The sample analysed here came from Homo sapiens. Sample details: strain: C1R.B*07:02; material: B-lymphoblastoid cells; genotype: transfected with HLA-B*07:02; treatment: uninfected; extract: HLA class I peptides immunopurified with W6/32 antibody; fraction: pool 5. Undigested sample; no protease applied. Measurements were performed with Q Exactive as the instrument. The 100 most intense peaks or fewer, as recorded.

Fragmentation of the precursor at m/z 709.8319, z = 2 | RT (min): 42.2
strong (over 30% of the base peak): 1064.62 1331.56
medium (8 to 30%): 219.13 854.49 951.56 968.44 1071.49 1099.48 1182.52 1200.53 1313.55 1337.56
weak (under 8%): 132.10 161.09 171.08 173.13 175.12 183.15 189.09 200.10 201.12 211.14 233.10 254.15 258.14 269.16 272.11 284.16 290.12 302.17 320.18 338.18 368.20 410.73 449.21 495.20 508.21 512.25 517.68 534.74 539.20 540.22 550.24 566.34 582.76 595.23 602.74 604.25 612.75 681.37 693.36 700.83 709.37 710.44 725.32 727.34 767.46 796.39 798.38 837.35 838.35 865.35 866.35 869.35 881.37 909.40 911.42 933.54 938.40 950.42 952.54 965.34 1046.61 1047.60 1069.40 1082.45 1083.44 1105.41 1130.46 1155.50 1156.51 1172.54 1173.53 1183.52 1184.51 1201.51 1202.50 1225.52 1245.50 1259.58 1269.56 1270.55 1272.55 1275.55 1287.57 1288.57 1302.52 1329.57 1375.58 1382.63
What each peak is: 132.10 = y1, 201.12 = y2-H2O, 219.13 = y2, 272.11 = int. GMT-H2O, 290.12 = int. GMT, 302.17 = y3-H2O, 320.18 = y3, 368.20 = b3, 566.34 = b5, 681.37 = b6, 700.83 = p-H2O++, 796.39 = b7, 911.42 = b8, 968.44 = b9, 1071.49 = a10, 1082.45 = b10-NH3, 1099.48 = b10, 1172.54 = a11, 1173.53 = a11 13C, 1182.52 = b11-H2O, 1183.52 = b11-H2O 13C, 1200.53 = b11, 1269.56 = b12-H2O, 1270.55 = b12-H2O 13C, 1287.57 = b12, 1288.57 = b12 13C
Peptide candidates:
#1 NPRVVDDDGMTSL (confidence 0.99)
Formula: C57H95N17O23S; Monoisotopic mass: 1417.6507 Da; Error: -1.1 ppm; Share of listed intensity explained: 28%; Protein match: Ankyrin repeat domain-containing protein 39 (ANKRD39, Q53RE8)